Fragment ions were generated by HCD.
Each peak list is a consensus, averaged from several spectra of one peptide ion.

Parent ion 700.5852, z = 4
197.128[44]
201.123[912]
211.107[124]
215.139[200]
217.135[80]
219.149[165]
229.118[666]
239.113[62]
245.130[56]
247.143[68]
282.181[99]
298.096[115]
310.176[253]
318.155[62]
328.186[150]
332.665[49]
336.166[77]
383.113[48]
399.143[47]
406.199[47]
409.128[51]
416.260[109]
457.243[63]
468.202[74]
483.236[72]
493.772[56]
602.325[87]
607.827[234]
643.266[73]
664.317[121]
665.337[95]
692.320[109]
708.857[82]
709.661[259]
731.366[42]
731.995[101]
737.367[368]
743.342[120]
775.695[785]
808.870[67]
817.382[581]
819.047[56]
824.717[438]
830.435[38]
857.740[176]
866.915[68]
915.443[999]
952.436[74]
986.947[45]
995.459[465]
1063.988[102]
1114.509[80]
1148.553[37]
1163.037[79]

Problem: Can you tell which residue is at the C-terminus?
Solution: R, that is, arginine.

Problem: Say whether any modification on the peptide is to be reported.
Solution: Yes. The peptide carries the following: carbamidomethylation on C8 and carbamidomethylation on C11.

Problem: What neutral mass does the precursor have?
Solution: It is 2798.312 Da, since (m/z − 1.00728) × 4 gives that value.

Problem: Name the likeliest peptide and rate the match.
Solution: EVVFPTHC[Carbamidomethyl]PVC[Carbamidomethyl]GSDVERVEGEAVAR (99%)

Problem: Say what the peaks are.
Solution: 197.128 -> internal PV, 201.123 -> a2+, 211.107 -> b2-H2O+, 217.135 -> internal FP-CO, 219.149 -> internal VF-CO, 229.118 -> b2+, 239.113 -> internal TH, 245.130 -> internal FP, 247.143 -> internal VF, 298.096 -> internal HC[Carbamidomethyl], 310.176 -> b3-H2O+, 318.155 -> internal PTH-H2O, 328.186 -> b3+, 336.166 -> internal PTH, 399.143 -> internal THC[Carbamidomethyl], 416.260 -> y4+, 457.243 -> b4-H2O+, 483.236 -> internal FPTH, 493.772 -> y9++, 602.325 -> y6+, 607.827 -> y11++, 665.337 -> y12++, 692.320 -> internal PTHC[Carbamidomethyl]PV, 708.857 -> y13++, 709.661 -> y19+++, 731.366 -> y7+, 737.367 -> y14++, 743.342 -> y20+++, 775.695 -> y21+++, 808.870 -> y15-NH3++, 817.382 -> y15++, 824.717 -> y22+++, 830.435 -> y8+, 857.740 -> y23+++, 866.915 -> y16++, 915.443 -> y17++, 952.436 -> b8-H2O+, 986.947 -> y18-NH3++, 995.459 -> y18++, 1063.988 -> y19++, 1114.509 -> y20++, 1148.553 -> b10-H2O+, 1163.037 -> y21++

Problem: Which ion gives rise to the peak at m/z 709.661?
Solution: m/z 709.661 is identified as y19+++, representing the last 19 residues (HCPVCGSDVERVEGEAVAR), charge 3+.

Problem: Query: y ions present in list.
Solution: y4, y6, y7, y8, y9, y11, y12, y13, y14, y15, y16, y17, y18, y19, y20, y21, y22 and y23.